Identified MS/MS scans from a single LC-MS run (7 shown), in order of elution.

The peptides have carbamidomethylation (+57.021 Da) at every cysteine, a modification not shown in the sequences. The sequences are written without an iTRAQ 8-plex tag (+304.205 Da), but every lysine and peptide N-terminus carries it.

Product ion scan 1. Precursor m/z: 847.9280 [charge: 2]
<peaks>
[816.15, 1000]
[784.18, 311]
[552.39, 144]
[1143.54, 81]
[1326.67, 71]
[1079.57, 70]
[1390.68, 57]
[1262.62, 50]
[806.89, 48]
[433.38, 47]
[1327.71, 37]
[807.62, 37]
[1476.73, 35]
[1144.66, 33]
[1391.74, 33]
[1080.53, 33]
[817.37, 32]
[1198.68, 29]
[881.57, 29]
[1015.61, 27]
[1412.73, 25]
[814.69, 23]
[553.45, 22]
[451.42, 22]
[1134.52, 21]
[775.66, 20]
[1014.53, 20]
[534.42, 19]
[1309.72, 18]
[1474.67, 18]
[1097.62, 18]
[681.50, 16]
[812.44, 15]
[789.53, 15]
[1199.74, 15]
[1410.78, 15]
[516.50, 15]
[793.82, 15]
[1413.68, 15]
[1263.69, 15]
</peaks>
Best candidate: QTM[Oxidation]AEM[Oxidation]DTK (probable)
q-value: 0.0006
Labelled peaks:
- 451.42: y1
- 552.39: y2
- 553.45: y2 M+1
- 681.50: b3
- 881.57: b5
- 1143.54: b7
- 1262.62: y8
- 1263.69: y8 M+1

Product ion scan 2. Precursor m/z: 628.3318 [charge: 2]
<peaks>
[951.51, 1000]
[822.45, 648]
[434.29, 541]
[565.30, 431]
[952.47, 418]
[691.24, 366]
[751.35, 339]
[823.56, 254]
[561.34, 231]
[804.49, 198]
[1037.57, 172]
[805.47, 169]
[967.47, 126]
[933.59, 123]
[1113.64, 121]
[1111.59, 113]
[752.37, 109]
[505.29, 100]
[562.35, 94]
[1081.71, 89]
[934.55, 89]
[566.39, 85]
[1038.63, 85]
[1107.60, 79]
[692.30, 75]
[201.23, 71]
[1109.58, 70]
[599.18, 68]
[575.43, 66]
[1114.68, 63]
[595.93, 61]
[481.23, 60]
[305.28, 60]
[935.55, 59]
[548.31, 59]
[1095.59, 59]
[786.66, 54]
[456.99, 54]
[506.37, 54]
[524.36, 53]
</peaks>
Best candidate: EAGELYNR (secure)
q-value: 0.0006
Labelled peaks:
- 434.29: b1
- 505.29: b2
- 548.31: y4-NH3
- 562.35: b3
- 565.30: y4
- 566.39: y4 M+1
- 691.24: b4
- 692.30: b4 M+1
- 751.35: y6
- 752.37: y6 M+1
- 804.49: b5
- 822.45: y7
- 823.56: y7 M+1
- 967.47: b6
- 1081.71: b7

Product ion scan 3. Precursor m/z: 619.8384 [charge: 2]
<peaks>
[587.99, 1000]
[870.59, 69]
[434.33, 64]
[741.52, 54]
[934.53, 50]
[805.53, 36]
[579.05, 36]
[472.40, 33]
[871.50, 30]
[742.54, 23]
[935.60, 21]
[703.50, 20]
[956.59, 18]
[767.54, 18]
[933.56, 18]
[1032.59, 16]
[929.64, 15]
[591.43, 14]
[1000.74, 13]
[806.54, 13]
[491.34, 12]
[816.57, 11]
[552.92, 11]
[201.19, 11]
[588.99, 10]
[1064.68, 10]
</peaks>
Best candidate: EGM[Oxidation]ELLAR (probable); else EGRTRCR (outside chance)
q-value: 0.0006
Labelled peaks, assuming the first:
- 434.33: b1
- 472.40: y4
- 491.34: b2
- 805.53: y7
- 806.54: y7 M+1

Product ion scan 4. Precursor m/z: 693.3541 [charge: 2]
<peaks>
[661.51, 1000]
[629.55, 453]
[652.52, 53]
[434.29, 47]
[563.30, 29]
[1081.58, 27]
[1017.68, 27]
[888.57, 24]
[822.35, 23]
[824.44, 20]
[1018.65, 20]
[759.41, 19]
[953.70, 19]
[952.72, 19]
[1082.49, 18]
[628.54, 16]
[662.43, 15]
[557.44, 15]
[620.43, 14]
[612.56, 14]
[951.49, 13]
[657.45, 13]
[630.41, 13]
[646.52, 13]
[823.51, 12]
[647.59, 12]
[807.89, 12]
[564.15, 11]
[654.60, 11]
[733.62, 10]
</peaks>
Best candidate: EEM[Oxidation]LQM[Oxidation]IR (probable)
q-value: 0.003
Labelled peaks:
- 434.29: b1
- 951.49: b5
- 1081.58: b6-NH3
- 1082.49: b6-NH3 M+1

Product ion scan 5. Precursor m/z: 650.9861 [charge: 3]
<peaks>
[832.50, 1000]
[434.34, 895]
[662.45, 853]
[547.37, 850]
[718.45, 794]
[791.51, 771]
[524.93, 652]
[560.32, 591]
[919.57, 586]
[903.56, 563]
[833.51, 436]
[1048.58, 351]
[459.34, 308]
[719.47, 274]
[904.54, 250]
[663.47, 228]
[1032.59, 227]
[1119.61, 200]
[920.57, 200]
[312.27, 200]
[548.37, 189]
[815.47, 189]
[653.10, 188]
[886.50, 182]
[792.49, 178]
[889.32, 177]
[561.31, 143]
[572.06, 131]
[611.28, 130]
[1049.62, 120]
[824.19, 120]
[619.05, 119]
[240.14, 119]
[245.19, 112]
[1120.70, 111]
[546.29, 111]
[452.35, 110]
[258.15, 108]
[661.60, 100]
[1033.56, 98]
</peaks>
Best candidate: EIDEQEANASTFHR (secure)
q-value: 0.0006
Labelled peaks:
- 312.27: y2
- 434.34: b1
- 452.35: y8^2+
- 459.34: y3
- 524.93: b6^2+
- 547.37: b2
- 548.37: b2 M+1
- 560.32: y4 or b7^2+
- 572.06: y10-H2O^2+
- 653.10: b9^2+
- 662.45: b3
- 663.47: b3 M+1
- 718.45: y6
- 719.47: y6 M+1
- 791.51: b4
- 792.49: b4 M+1
- 815.47: y7-NH3
- 832.50: y7
- 833.51: y7 M+1
- 886.50: y8-NH3
- 889.32: b13^2+
- 903.56: y8
- 904.54: y8 M+1
- 919.57: b5
- 920.57: b5 M+1
- 1032.59: y9
- 1033.56: y9 M+1
- 1048.58: b6
- 1049.62: b6 M+1
- 1119.61: b7
- 1120.70: b7 M+1

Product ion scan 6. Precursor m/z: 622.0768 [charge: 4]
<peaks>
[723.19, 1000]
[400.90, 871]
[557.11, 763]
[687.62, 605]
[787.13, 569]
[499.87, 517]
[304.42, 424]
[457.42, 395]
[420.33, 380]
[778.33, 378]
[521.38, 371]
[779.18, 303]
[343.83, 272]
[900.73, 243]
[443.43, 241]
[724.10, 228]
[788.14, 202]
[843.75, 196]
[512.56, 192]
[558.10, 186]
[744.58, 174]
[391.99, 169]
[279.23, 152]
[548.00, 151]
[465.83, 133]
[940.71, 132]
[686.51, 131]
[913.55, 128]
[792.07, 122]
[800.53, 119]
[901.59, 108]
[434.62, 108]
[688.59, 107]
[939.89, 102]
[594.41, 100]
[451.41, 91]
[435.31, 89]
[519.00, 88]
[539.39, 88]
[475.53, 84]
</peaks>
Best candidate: DHENIQAFLDEFDKR (secure)
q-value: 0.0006
Labelled peaks:
- 279.23: b2^2+
- 304.42: y2^2+
- 343.83: b3^2+
- 400.90: b4^2+
- 420.33: b1
- 435.31: y4^2+
- 457.42: b5^2+
- 499.87: y5^2+
- 521.38: b6^2+
- 548.00: b7-H2O^2+
- 557.11: b7^2+ or b2
- 686.51: b3
- 687.62: y8^2+
- 723.19: y9^2+
- 744.58: b10^2+
- 787.13: y10^2+
- 843.75: y11^2+
- 900.73: y12^2+
- 913.55: b5
- 939.89: b13^2+

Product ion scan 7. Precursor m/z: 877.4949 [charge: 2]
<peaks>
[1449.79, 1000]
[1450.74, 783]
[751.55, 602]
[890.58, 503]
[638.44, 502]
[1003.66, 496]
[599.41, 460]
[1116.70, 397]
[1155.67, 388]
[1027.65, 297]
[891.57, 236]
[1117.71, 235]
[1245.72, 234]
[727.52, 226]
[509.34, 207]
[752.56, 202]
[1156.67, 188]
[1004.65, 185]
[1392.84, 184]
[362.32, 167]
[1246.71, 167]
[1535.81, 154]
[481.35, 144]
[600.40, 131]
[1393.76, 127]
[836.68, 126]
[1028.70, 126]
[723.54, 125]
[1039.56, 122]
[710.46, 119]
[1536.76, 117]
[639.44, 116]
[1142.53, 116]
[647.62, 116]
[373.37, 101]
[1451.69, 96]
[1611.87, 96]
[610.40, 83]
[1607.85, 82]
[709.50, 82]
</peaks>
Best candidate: GFELLYQPEVVR (secure)
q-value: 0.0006
Labelled peaks:
- 362.32: b1
- 373.37: y3
- 481.35: a2
- 509.34: b2
- 599.41: y5
- 600.40: y5 M+1
- 610.40: a3
- 638.44: b3
- 639.44: b3 M+1
- 709.50: y6-H2O
- 710.46: y6-NH3
- 723.54: a4
- 727.52: y6
- 751.55: b4
- 752.56: b4 M+1
- 836.68: a5
- 890.58: y7
- 891.57: y7 M+1
- 1003.66: y8
- 1004.65: y8 M+1
- 1027.65: b6
- 1028.70: b6 M+1
- 1116.70: y9
- 1117.71: y9 M+1
- 1155.67: b7
- 1156.67: b7 M+1
- 1245.72: y10
- 1246.71: y10 M+1
- 1392.84: y11
- 1393.76: y11 M+1

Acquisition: Source organism: Rattus rattus. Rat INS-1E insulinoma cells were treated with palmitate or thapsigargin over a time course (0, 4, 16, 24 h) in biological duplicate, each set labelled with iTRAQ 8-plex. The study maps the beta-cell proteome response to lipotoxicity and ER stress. Experimental condition: material: INS-1E insulinoma cells; strain: INS-1E. Proteins were cut into peptides with trypsin. Instrument: LTQ Orbitrap Velos (fragmentation by CID). The fragment scans are low resolution (about ±0.5 m/z).